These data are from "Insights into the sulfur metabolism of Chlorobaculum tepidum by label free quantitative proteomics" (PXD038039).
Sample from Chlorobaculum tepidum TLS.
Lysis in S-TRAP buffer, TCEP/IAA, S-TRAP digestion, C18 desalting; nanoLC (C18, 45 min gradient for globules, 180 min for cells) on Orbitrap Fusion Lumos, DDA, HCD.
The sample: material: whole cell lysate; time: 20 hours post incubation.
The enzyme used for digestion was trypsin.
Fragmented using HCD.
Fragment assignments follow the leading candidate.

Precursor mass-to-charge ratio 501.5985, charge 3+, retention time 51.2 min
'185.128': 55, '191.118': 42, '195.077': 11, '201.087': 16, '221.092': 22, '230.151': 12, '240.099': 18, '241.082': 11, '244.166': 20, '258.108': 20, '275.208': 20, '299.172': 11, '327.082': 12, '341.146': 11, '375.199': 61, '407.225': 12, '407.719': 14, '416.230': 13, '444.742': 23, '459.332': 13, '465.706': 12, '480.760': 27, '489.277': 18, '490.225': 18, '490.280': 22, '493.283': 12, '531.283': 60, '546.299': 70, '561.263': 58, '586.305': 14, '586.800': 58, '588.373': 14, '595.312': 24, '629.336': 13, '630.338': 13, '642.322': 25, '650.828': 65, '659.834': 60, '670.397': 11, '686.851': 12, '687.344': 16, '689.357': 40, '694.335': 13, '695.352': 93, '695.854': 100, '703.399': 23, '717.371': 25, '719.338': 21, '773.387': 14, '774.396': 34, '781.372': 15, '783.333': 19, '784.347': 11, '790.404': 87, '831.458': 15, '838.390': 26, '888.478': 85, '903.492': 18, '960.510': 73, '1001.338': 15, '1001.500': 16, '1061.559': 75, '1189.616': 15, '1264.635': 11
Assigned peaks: y_3 at 375.199 | y_4 at 490.225 | y_5 at 561.263 | y_6 at 689.357 | y_7 at 790.404 | y_8 at 903.492 | y_9 at 960.510 | y_9^2+ at 480.760 | y_10 at 1061.559 | y_10^2+ at 531.283 | y_11 at 1189.616 | y_11^2+ at 595.312 | y_12^2+ at 659.834 | y_13^2+ at 695.352 | b_2 at 185.128 | y_11-18^2+ at 586.305 | y_11-17^2+ at 586.800 | y_12-18^2+ at 650.828 | internal AE at 201.087 | internal TK at 230.151 | internal EQ-18 at 240.099 | internal EQ at 258.108 | y_13^2+ isotope at 695.854
Peptide: IAEQTGLTKADAER (almost certain, 99%)
Modifications: none | Elemental formula: C62H107N19O24 | Share of listed intensity explained: 57% | Bond coverage: 11 of 13 | Protein: DNA-binding protein HU-beta (hupB, Q8KG10) | Protein positions: 10-23 | Organism: Chlorobaculum tepidum